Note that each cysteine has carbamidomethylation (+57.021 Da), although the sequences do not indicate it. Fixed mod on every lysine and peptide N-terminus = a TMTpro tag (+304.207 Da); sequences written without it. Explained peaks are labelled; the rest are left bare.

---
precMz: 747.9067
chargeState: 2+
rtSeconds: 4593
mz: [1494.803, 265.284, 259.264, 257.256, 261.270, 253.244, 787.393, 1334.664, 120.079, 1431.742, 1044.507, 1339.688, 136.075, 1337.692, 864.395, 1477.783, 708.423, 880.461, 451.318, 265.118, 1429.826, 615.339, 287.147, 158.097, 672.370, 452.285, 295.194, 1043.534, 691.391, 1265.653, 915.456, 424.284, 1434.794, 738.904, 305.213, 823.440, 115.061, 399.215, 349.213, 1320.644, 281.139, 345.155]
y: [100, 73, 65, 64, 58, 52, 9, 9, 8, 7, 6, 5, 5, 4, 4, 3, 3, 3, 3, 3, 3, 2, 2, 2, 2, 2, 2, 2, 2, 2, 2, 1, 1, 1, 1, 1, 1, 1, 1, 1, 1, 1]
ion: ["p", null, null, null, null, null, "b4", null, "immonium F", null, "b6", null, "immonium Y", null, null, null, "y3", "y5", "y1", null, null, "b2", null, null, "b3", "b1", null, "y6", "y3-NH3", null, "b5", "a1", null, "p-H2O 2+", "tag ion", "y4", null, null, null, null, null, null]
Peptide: FYGDQEK - 0.90
Calculated monoisotopic mass: 1493.8011 Da
Error: -1.5 ppm
Intensity explained: 30%
Bond coverage: 6 of 6
Order not shown by the fragments: none

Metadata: The sample material stems from Cricetulus griseus. The sample: run type: fraction series; strain: CHO-K1 GS; material: cells; extract: tryptic peptides, high pH reversed-phase fraction; fraction: fraction 2. The digestion used trypsin. Measurements were performed with timsTOF Pro as the instrument.